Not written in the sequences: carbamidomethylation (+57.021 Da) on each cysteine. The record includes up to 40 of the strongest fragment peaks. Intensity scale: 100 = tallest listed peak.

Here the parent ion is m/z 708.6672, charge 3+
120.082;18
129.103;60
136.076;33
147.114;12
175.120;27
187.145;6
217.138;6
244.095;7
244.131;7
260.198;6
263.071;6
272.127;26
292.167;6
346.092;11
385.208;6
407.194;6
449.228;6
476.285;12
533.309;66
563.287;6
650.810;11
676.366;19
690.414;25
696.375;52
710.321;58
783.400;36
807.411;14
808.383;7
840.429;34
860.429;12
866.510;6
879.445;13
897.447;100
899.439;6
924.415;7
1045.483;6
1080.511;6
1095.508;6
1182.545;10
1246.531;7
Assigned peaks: [(175.120, "y1"), (476.285, "y4"), (533.309, "y5"), (696.375, "y6"), (783.400, "y7"), (840.429, "y8"), (897.447, "y9"), (449.228, "y9^2"), (1246.531, "y12"), (292.167, "b2"), (407.194, "b3"), (563.287, "b5"), (676.366, "b6"), (807.411, "b7"), (1080.511, "b10"), (879.445, "y9-H2O"), (1095.508, "y11-CH4SO"), (1182.545, "y12-CH4SO"), (860.429, "b8-H2O"), (244.131, "internal KD"), (263.071, "internal DM[+15.9949]"), (272.127, "internal DGV"), (385.208, "internal DGVL"), (136.076, "imm. Y")]
Leading candidate: YKDGVLMASDM[+15.9949]GGSYGSTLR (0.98)
Modified residues: oxidation on M11; Error: +6.3 ppm; Backbone bonds with an ion: 14 of 19; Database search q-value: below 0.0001; Organism: Arabidopsis thaliana; Measured neutral mass: 2122.980 Da

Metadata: Biological source: Arabidopsis thaliana. Experimental condition: strain: Col-0; genotype: wild type; material: seedlings (cotyledons); treatment: lincomycin; time: 6 days after sowing; extract: soluble protein fraction. The protease used was trypsin. Instrument = Q Exactive.